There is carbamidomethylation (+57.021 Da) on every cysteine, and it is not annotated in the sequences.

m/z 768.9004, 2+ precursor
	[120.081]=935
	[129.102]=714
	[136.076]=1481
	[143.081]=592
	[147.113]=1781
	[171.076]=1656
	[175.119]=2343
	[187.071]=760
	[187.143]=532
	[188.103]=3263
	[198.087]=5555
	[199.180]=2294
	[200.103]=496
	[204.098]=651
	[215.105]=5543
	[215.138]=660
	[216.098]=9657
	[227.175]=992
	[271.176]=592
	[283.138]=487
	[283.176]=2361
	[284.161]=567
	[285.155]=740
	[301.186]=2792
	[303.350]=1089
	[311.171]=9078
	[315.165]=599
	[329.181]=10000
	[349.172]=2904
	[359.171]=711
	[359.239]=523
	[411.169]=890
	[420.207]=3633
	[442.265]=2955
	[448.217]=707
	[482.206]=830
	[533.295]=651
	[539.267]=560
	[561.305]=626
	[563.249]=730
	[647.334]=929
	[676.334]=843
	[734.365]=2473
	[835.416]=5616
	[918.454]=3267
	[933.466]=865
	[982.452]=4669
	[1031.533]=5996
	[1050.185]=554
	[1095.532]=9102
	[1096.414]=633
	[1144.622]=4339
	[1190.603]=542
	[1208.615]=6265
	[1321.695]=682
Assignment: NTIIIM(+15.99)TSNIASDK, probability 99%
Elemental formula: C64H113N17O24S
Calculated mass: 1535.7865 Da
Intensity explained: 79%
Bond coverage: 11 of 13
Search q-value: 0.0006
Assignments: y1-H2O = 129.102, y1 = 147.113, internal-TI-CO = 187.143, a2 = 188.103, b2-H2O = 198.087, internal-II-CO = 199.180, internal-TI = 215.138, b2 = 216.098, internal-II = 227.175, a3 = 301.186, b3-H2O = 311.171, internal-SNI = 315.165, b3 = 329.181, y3 = 349.172, y7-NH3++ = 359.171, y4 = 420.207, b4 = 442.265, y5 = 533.295, y10-H2O++ = 539.267, y6 = 647.334, y7 = 734.365, y8 = 835.416, y9-CH4SO = 918.454, y9 = 982.452, y10-CH4SO = 1031.533, y10 = 1095.532, y11-CH4SO = 1144.622, y11-H2O = 1190.603, y11 = 1208.615, y12 = 1321.695

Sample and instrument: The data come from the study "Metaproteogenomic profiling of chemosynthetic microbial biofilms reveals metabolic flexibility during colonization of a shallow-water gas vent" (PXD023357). Conditions of this sample: organism: microbial mat metagenome (Epsilon- and Gammaproteobacteria); material: filamentous microbial biofilm; setting: shallow-water marine gas vent, about 3 m depth; extract: total protein, Laemmli buffer and urea, in-gel trypsin digest; method: label-free nanoLC-MS/MS, C18, Q Exactive HF, data-dependent acquisition. The proteins were cleaved with trypsin.